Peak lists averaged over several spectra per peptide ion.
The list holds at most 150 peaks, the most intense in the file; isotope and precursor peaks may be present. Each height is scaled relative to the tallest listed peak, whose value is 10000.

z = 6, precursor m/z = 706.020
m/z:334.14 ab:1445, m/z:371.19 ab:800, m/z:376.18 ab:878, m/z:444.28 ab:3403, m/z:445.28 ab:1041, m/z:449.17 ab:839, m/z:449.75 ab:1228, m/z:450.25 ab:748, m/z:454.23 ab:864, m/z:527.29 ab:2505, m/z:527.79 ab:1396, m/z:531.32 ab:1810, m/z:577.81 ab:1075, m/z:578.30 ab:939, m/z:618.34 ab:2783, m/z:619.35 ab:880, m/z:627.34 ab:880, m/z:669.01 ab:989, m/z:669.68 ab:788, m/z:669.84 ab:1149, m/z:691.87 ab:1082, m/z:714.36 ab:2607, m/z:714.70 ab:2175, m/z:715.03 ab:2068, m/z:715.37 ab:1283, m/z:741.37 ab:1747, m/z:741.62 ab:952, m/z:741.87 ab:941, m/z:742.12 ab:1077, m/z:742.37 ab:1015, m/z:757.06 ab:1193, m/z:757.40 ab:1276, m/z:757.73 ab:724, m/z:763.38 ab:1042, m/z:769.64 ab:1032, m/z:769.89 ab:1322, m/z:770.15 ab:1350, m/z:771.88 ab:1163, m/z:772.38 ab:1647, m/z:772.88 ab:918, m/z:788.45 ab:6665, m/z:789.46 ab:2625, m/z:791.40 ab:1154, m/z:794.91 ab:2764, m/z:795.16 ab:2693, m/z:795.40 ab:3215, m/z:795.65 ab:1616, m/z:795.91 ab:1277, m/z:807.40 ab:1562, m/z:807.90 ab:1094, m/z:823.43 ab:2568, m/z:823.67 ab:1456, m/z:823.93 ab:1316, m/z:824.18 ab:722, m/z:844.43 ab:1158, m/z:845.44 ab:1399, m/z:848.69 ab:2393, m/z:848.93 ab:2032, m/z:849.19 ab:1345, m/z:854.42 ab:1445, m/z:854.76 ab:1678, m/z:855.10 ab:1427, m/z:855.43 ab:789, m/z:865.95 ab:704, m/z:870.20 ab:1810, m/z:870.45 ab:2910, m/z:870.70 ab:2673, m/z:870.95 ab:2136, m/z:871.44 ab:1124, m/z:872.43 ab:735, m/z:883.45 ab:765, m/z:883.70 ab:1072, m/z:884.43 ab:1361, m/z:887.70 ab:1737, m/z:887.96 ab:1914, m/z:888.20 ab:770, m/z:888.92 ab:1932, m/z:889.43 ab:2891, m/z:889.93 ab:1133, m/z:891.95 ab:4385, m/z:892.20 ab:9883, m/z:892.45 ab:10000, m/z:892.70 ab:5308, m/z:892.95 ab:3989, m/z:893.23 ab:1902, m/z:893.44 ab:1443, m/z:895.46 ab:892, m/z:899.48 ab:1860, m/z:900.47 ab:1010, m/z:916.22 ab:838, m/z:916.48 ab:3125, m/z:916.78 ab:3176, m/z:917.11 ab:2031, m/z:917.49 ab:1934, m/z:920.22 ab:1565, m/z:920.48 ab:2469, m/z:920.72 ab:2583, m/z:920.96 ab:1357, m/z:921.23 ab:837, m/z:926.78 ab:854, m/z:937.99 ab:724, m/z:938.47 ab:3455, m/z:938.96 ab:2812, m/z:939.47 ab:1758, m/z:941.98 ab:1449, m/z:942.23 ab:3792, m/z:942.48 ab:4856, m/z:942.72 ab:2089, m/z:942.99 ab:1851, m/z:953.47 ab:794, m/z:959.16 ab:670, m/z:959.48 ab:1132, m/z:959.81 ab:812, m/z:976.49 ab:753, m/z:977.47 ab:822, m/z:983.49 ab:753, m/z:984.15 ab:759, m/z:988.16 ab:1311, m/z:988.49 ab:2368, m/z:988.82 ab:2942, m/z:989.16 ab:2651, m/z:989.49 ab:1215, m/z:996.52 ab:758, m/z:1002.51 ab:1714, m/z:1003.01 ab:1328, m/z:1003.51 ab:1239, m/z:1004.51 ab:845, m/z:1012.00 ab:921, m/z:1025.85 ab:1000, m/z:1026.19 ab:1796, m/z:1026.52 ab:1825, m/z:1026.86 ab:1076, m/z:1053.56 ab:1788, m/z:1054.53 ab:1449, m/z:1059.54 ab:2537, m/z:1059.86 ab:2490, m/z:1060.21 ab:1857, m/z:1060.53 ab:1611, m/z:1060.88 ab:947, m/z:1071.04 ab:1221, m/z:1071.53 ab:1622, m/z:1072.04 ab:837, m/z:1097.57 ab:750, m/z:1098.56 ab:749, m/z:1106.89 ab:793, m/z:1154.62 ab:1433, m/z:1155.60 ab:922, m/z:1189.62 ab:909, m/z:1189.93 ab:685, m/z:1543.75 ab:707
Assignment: DSTYSLSSTLTLSKADYEKHKVYAC[Carbamidomethyl]EVTHQGLSSPVTK - confident, 99%
Modified residues: carbamidomethylation on C25
Elemental formula: C184H292N48O64S
Theoretical neutral mass: 4230.0791 Da
Backbone bonds with an ion: 20 of 37
Residues the ladder does not order: D1-L10, K14-D16, Y17-E18, H29-Q30, G31-L32, P35-K38
Ion assignments:
mz,ion
788.45,y(8)
938.47,y(17)^2
444.28,y(4)
988.82,y(26)^3 iso2
889.43,y(16)^2 iso1
938.96,y(17)^2 iso1
618.34,y(6)
989.16,y(26)^3 iso3
789.46,y(8) iso1
714.36,y(19)^3
1059.54,y(28)^3
527.29,y(10)^2
1059.86,y(28)^3 iso1
988.49,y(26)^3 iso1
714.70,y(19)^3 iso1
715.03,y(19)^3 iso2
888.92,y(16)^2
899.48,y(9)-17
1060.21,y(28)^3 iso2
1026.52,y(27)^3 iso2
531.32,y(5)
1026.19,y(27)^3 iso1
1053.56,y(10)
939.47,y(17)^2 iso2
1002.51,y(18)^2
854.76,y(22)^3 iso1
772.38,y(14)^2 iso1
1071.53,y(19)^2 iso1
1060.53,y(28)^3 iso3
807.40,y(15)^2
854.42,y(22)^3
1154.62,y(11)
855.10,y(22)^3 iso2
527.79,y(10)^2 iso1
1003.01,y(18)^2 iso1
988.16,y(26)^3
715.37,y(19)^3 iso3
757.40,y(20)^3 iso1
1003.51,y(18)^2 iso2
449.75,y(9)-18^2
1071.04,y(19)^2
757.06,y(20)^3
771.88,y(14)^2
889.93,y(16)^2 iso2
807.90,y(15)^2 iso1
691.87,y(13)^2
1026.86,y(27)^3 iso3
577.81,y(11)^2
763.38,y(14)-17^2
445.28,y(4) iso1
1025.85,y(27)^3
578.30,y(11)^2 iso1
772.88,y(14)^2 iso2
627.34,y(12)^2
619.35,y(6) iso1
449.17,b(4)-18
1072.04,y(19)^2 iso2
371.19,int SSPV
855.43,y(22)^3 iso3
450.25,y(9)-18^2 iso1
757.73,y(20)^3 iso2
959.16,y(25)^3

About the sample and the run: Fragmentation method: HCD.